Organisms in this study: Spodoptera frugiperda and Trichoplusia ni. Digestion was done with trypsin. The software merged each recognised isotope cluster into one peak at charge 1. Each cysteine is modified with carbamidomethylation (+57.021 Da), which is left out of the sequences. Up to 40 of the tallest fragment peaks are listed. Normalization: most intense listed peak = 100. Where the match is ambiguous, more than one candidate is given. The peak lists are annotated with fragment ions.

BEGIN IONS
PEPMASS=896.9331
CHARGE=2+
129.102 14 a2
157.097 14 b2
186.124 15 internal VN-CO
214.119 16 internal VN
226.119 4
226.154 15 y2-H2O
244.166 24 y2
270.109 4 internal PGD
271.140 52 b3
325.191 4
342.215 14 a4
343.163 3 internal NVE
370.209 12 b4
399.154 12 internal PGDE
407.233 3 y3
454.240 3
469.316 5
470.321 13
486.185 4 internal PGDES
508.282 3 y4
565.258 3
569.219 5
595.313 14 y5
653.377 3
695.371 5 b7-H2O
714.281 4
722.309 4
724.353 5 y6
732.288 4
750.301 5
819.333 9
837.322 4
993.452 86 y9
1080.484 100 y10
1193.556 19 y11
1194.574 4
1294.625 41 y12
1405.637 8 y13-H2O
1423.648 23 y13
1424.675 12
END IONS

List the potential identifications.
GVNVETISPGDESTYPK
Confidence: confident, 99%
Competing matches: n/a

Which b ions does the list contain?
b2, b3 and b4.